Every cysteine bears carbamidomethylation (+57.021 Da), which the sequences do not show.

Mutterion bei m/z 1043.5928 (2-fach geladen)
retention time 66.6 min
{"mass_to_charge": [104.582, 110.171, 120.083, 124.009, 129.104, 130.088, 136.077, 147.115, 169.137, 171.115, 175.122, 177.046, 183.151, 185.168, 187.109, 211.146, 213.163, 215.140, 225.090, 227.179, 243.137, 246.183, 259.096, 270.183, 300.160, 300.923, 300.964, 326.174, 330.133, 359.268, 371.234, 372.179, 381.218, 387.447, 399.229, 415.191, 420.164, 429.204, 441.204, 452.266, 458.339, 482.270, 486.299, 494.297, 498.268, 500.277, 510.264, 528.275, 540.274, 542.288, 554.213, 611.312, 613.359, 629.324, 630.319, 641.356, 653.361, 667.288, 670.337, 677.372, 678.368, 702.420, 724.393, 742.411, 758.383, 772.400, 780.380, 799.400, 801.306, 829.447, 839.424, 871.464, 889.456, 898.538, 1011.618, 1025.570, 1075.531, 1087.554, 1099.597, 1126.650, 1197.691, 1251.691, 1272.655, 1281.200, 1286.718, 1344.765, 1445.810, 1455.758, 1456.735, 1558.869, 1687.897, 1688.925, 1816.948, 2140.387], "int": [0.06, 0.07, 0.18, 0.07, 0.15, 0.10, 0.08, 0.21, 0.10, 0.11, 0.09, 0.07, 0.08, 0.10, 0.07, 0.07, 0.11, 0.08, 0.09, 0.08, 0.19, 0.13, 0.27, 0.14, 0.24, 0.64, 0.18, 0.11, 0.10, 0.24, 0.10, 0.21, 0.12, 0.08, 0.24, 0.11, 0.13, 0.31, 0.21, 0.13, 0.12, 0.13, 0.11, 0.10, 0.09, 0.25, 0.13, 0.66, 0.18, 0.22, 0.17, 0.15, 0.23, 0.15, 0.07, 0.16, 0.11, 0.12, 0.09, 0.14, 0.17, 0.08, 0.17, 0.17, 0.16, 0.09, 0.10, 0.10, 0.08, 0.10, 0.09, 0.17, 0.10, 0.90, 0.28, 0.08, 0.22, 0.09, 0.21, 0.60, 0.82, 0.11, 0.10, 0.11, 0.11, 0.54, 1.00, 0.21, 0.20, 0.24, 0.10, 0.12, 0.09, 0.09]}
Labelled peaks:
y1	147.115
y2	246.183
y3	359.268
y4	458.339
y6	702.420
y8	898.538
y9	1011.618
y10	1126.650
y11	1197.691
y12	1344.765
y13	1445.810
y14	1558.869
y15	1687.897
y16	1816.948
b3	270.183
b4	399.229
b5	528.275
b6	641.356
b7	742.411
b8	889.456
b10	1075.531
y1-NH3	130.088
b4-H2O	381.218
b5-H2O	510.264
b7-H2O	724.393
b8-H2O	871.464
a2	129.104
a4	371.234
a5	500.277
a6	613.359
int. GI	171.115
int. LP-CO	183.151
int. VL-CO	185.168
int. LP	211.146
int. VL	213.163
int. IT	215.140
int. IE	243.137
int. EE	259.096
int. GIE	300.160
int. DLP	326.174
int. IEE	372.179
int. GIEE	429.204
int. PVED	441.204
int. PVEDV	540.274
int. PVEDVL	653.361
imm. F	120.083
Interpretation: VGIEEITFADLPVEDVLVK (good, 90%)
Elemental formula: C96H156N20O31 | Monoisotopic mass: 2085.1245 Da | Bond coverage: 14 of 18 | Measured neutral mass: 2085.171 Da

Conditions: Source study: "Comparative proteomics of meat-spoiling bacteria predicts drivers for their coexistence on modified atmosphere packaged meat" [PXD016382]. The sample: material: bacterial cells; medium: meat simulation medium; time: exponential growth phase. Protease used: trypsin. Which instrument and fragmentation? Q Exactive HF-X and HCD.